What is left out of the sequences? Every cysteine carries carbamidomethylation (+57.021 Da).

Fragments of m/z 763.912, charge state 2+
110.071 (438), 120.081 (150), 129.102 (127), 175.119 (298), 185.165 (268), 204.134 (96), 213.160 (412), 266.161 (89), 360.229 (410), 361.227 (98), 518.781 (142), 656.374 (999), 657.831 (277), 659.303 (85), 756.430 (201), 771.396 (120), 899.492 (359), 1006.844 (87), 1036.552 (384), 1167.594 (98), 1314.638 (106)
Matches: {"VIFMHKDPEALAR": "99%"}
PTMs: none
Chemical formula: C69H111N19O18S
Calculated monoisotopic mass: 1525.8075 Da
Share of listed intensity explained: 89%
Backbone bonds with an ion: 7 of 12
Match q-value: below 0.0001
Protein match: Probable cytosol aminopeptidase (pepA, A1B0H0)
Precursor neutral mass: 1525.809 Da
Order not fixed by the main ion series: V1-I2, P8-A12
Fragment matches:
110.071	imm. H
120.081	imm. F
175.119	y1+
185.165	a2+
213.160	b2+
266.161	int(HK)
360.229	b3+
518.781	y9++
656.374	y6+
657.831	y11++
756.430	b6+
771.396	y7+
899.492	y8+
1036.552	y9+
1167.594	y10+

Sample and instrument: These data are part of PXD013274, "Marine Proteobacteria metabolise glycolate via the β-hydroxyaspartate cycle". Derived from Paracoccus denitrificans PD1222. Sample conditions: strain: PD1222; material: cells; time: mid-exponential phase; extract: SDS lysate, tryptic peptides (SP3). Digestion was done with trypsin. What were the spectra measured on? Q Exactive.